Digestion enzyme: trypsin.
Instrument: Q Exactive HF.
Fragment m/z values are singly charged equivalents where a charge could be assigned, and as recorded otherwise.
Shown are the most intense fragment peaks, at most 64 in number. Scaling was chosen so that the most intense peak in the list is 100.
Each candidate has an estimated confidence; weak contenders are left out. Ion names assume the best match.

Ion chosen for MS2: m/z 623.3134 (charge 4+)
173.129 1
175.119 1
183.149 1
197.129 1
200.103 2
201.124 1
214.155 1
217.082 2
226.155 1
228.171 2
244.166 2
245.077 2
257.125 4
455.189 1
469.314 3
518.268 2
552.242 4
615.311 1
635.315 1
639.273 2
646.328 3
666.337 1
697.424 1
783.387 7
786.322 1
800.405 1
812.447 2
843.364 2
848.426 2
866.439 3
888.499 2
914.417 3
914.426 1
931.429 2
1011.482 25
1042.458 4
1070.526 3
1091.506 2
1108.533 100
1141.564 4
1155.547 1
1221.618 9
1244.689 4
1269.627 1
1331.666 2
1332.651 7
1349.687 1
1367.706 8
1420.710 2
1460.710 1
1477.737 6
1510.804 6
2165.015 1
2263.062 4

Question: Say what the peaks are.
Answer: y1 (175.12); int(VP) (197.13); int(AQ) (200.10); b2 (228.17); int(QQ) (257.13); int(PQND) (455.19); y4 (518.27); int(PPQND) (552.24); b12++ (635.32); int(PPQNDS) (639.27); y5 (646.33); y11-H2O++ (666.34); y6 (783.39); b8-H2O (848.43); b8 (866.44); y7 (914.43); y8 (1011.48); b10 (1070.53); y9-NH3 (1091.51); y9 (1108.53); b11 (1141.56); y10 (1221.62); b12 (1269.63); y11-H2O (1331.67); y11-NH3 (1332.65); y11 (1349.69); y12 (1420.71); y13-NH3 (1460.71); y13 (1477.74); y20 (2263.06)

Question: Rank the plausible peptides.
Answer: KVPPQNDSFGAQLPPMHQQQSR, 0.99

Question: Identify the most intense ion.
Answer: The signal at m/z 1108.533 is annotated y9: the last 9 residues (PPMHQQQSR), charge 1+.